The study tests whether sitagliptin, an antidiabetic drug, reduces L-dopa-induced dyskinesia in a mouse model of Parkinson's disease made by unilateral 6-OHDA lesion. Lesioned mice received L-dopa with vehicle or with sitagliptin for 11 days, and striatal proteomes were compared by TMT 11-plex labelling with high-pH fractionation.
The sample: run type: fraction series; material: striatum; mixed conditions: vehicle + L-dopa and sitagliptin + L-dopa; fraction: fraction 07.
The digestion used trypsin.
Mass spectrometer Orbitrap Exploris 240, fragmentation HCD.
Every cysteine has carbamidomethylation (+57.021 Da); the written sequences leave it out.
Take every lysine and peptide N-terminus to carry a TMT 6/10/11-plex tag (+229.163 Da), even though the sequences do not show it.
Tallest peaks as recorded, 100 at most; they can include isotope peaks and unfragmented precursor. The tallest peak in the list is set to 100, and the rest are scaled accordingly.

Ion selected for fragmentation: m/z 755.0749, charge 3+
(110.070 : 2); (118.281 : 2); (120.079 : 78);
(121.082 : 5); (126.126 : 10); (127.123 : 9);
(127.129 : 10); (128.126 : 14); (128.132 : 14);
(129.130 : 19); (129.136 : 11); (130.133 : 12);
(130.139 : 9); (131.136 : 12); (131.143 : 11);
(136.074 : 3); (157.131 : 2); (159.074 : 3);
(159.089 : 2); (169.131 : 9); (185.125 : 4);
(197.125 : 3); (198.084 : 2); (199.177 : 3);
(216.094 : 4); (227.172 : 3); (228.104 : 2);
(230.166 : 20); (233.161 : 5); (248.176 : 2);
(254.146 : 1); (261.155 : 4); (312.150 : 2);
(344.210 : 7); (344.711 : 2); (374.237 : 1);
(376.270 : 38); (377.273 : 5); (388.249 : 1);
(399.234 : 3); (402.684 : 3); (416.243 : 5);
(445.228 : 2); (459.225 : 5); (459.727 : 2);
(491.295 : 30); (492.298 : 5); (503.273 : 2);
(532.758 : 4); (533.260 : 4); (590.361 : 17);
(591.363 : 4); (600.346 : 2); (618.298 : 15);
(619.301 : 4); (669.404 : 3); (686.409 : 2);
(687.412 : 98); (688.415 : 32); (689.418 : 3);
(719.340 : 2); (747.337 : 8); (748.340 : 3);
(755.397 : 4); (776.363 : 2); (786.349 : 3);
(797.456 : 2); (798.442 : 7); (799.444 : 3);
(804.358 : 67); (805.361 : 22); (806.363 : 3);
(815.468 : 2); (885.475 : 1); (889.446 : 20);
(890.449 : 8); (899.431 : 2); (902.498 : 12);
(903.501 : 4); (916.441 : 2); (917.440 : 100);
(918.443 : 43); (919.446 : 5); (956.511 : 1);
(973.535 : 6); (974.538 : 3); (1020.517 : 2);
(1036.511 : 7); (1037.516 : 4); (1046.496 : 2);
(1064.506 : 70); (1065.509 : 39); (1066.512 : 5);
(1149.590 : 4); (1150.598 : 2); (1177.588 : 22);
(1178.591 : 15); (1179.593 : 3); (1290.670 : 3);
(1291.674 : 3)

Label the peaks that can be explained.
- 376.270: y1
- 491.295: y2
- 590.361: y3
- 687.412: y4
- 344.210: y4^2
- 815.468: y5
- 902.498: y6
- 973.535: y7
- 416.243: b1
- 503.273: b2
- 618.298: b3
- 747.337: b4
- 804.358: b5
- 917.440: b6
- 1064.506: b7
- 1177.588: b8
- 1290.670: b9
- 669.404: y4-H2O
- 797.456: y5-H2O
- 798.442: y5-NH3
- 399.234: y5-H2O^2
- 885.475: y6-NH3
- 956.511: y7-NH3
- 786.349: b5-H2O
- 899.431: b6-H2O
- 1046.496: b7-H2O
- 388.249: a1
- 719.340: a4
- 776.363: a5
- 889.446: a6
- 1036.511: a7
- 1149.590: a8
- 157.131: internal LA-CO
- 159.074: internal AS
- 169.131: internal PV-CO
- 185.125: internal LA
- 197.125: internal PV
- 198.084: internal SQ-H2O
- 199.177: internal LL-CO
- 216.094: internal SQ
- 227.172: internal LL
- 233.161: internal IF-CO
- 261.155: internal IF
- 312.150: internal PVD
- 374.237: internal IFL
- 120.079: imm F
- 159.089: imm W
- 230.166: whole tag
- 126.126: reporter ion
- 127.123: reporter ion
- 127.129: reporter ion
- 128.126: reporter ion
- 128.132: reporter ion
- 129.130: reporter ion
- 129.136: reporter ion
- 130.133: reporter ion
- 130.139: reporter ion
- 131.136: reporter ion
- 131.143: reporter ion
- 121.082: imm F iso1
- 344.711: y4^2 iso1
- 377.273: y1 iso1
- 492.298: y2 iso1
- 591.363: y3 iso1
- 619.301: b3 iso1
- 688.415: y4 iso1
- 689.418: y4 iso2
- 748.340: b4 iso1
- 799.444: y5-NH3 iso1
- 805.361: b5 iso1
- 806.363: b5 iso2
- 890.449: a6 iso1
- 903.501: y6 iso1
- 918.443: b6 iso1
- 919.446: b6 iso2
- 974.538: y7 iso1
- 1037.516: a7 iso1
- 1065.509: b7 iso1
- 1066.512: b7 iso2
- 1150.598: a8 iso1
- 1178.591: b8 iso1
- 1179.593: b8 iso2
- 1291.674: b9 iso1

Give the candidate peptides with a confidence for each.
WSDEGIFLLASQPVDK
Reliability: almost certain
Close rivals: none close

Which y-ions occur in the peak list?
y1, y2, y3, y4, y5, y6 and y7.